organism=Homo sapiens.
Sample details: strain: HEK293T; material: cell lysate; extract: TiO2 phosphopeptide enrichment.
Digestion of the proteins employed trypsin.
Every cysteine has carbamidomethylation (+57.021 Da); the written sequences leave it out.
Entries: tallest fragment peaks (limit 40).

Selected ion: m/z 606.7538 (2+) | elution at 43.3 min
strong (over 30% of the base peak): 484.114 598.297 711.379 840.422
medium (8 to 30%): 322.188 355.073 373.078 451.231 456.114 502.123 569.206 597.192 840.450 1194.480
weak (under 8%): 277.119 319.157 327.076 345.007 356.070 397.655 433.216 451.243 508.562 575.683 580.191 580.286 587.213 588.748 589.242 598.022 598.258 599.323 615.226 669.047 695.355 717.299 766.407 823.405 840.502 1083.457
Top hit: EY(ph)ELFEFR
Match probability: 0.99
Close rivals: none
Calculated mass: 1211.4900 Da; Bond coverage: 6 of 7; Taxon: Homo sapiens; Measured neutral mass: 1211.493 Da; Residues the ladder does not order: F7-R8
Annotation:
598.297  y4
484.114  b3-H2O
840.422  y6
711.379  y5
322.188  y2
502.123  b3
355.073  b2-H2O
451.231  y3
373.078  b2
597.192  b4-H2O
1083.457  y7
277.119  internal FE
823.405  y6-NH3
580.286  y4-H2O
433.216  y3-H2O